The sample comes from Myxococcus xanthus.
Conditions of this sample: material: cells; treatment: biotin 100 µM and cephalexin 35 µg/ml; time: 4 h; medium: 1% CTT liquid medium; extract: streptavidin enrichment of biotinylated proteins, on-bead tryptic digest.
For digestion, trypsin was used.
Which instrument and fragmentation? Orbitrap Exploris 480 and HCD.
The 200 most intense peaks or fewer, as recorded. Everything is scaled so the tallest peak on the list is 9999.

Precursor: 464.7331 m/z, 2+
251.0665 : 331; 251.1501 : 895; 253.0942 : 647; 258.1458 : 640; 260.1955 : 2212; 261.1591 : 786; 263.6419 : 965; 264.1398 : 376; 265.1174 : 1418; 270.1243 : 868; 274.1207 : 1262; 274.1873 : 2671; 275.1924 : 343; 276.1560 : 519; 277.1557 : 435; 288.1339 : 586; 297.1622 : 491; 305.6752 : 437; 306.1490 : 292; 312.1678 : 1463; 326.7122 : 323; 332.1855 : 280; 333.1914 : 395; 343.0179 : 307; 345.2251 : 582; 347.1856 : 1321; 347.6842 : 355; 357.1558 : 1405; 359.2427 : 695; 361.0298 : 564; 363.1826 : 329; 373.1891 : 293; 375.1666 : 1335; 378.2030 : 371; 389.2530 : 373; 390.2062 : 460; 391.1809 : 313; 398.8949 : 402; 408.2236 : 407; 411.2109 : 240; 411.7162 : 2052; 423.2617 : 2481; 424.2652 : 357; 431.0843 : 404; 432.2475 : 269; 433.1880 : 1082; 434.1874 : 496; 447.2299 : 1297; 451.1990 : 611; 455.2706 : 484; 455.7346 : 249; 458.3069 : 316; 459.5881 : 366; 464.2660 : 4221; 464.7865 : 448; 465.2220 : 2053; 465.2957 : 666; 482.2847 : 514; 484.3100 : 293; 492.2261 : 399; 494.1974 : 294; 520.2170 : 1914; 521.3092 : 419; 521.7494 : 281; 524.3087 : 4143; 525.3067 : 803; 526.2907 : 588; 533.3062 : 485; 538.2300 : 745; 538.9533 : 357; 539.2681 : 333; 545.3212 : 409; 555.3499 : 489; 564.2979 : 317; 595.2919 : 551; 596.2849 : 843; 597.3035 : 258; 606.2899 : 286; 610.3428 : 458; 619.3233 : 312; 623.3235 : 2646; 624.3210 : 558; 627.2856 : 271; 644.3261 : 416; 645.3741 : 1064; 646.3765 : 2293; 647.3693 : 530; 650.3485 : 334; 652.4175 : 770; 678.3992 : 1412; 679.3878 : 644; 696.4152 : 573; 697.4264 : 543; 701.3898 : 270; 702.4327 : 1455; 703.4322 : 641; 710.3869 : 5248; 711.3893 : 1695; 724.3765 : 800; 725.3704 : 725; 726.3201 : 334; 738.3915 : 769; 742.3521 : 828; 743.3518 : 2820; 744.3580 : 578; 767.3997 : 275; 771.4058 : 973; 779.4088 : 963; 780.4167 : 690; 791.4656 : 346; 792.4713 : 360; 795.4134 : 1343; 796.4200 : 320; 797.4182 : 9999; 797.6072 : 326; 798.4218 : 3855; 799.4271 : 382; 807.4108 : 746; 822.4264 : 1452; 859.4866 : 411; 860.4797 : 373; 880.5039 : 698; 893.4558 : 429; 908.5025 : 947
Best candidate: MSWTYIK
Probability: 99%
Other candidates: none
Calculated mass: 927.4524 Da; Mass error: -0.8 ppm; Matched intensity: 35%; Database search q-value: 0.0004; Protein match: Cyclase/dehydrase (MXAN_4454, Q1D3Z8); Residues: 73-79; Taxon: Myxococcus xanthus
Fragment matches:
- 260.1955: y2
- 423.2617: y3
- 524.3087: y4
- 710.3869: y5
- 797.4182: y6
- 347.1856: y5-NH3++
- 779.4088: y6-H2O
- 390.2062: y6-H2O++
- 455.7346: precursor-H2O++
- 357.1558: internal-SWT-H2O
- 375.1666: internal-SWT
- 378.2030: internal-TYI
- 433.1880: internal-WTY-H2O
- 451.1990: internal-WTY
- 538.2300: internal-SWTY
- 347.6842: y5-NH3++ isotope
- 424.2652: y3 isotope
- 434.1874: internal-WTY-H2O isotope
- 711.3893: y5 isotope
- 780.4167: y6-H2O isotope
- 798.4218: y6 isotope
- 799.4271: y6 2nd isotope
Probably mixed in: QILFAPDQHLGR [z=3] - y3 345.2251, y4 482.2847, y5 610.3428, y6 725.3704, y7 822.4264, y8 893.4558